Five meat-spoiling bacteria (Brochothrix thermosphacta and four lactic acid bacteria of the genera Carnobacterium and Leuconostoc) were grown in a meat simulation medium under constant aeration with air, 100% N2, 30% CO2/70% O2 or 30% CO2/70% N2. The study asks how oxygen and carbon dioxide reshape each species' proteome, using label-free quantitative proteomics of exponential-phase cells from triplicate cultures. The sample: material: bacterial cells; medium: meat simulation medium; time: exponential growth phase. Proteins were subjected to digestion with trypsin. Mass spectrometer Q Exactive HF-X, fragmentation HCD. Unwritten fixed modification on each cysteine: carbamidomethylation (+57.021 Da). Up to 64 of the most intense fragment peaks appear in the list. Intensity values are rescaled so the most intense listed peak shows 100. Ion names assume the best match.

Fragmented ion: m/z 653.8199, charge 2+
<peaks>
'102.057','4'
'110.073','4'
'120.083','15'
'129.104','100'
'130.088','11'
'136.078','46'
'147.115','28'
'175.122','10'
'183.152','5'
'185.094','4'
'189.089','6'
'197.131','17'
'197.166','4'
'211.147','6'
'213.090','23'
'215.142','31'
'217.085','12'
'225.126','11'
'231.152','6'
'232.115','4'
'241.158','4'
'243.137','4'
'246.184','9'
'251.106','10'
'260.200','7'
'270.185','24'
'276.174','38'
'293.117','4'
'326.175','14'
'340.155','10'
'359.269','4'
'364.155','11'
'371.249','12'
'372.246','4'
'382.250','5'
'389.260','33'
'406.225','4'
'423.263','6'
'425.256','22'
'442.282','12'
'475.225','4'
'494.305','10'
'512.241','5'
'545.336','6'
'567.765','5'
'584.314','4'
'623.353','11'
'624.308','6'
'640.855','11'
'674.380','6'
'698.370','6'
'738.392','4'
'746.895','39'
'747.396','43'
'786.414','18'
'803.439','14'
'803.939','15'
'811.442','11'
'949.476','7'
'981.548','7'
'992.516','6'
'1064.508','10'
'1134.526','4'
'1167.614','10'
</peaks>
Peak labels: 147.115: y1 +K; 260.200: y2 +L; 423.263: y3 +Y; 494.305: y4 +A; 623.353: y5 +E; 786.414: y6 +Y; 949.476: y7 +Y; 1064.508: y8 +D; 243.137: b2 +EL; 129.104: y1-H2O; 130.088: y1-NH3; 225.126: b2-H2O; 340.155: b3-H2O; 102.057: a1; 215.142: a2; 364.155: internal YEA; 136.078: immonium Y
Assignment: ELDYYEAYLK (very strong, 99%)
Modifications: none; Elemental formula: C62H87N11O20; Calculated mass: 1305.6129 Da; Cleavages seen: 8 of 9; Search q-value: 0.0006; Observed mass: 1305.625 Da; Order not shown by the fragments: E1-L2